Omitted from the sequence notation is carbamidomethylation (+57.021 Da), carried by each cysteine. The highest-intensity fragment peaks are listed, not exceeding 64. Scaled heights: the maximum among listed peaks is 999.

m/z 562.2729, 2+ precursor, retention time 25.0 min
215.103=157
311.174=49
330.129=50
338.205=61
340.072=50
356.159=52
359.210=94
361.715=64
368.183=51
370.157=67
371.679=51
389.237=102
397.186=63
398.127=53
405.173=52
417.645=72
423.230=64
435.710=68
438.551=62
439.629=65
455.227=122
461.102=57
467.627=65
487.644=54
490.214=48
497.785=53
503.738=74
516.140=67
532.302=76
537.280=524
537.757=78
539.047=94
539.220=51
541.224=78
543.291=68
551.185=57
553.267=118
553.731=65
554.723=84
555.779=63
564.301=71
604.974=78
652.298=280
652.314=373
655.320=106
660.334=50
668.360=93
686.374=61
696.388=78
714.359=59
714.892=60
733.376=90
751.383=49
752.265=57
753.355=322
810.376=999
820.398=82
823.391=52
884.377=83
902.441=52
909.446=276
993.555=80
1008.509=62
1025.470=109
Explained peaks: 537.280 -> y5 | 753.355 -> y7 | 810.376 -> y8 | 909.446 -> y9 | 455.227 -> y9^2 | 215.103 -> b2 | 503.738 -> y10-18^2 | 553.267 -> p-18^2
Sequence: VDVGTDGGFTR 99%
Calculated mass: 1122.5306 Da
Precursor mass error: +0.6 ppm
Share of listed intensity explained: 38%
Backbone bonds with an ion: 4 of 10
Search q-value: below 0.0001
Source protein: Lipoprotein (CCNA_00169, A0A0H3C5B8)
Residues: 111-121
Species: Caulobacter vibrioides
Precursor neutral mass: 1122.531 Da
Order not fixed by the main ion series: V1-D2, T5-D6, G7-R11

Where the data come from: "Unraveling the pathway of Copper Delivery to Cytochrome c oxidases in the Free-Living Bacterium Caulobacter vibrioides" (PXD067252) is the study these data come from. The material is from Caulobacter vibrioides NA1000. The peptides come from proteins digested with trypsin. Tandem mass spectra were obtained on timsTOF Pro.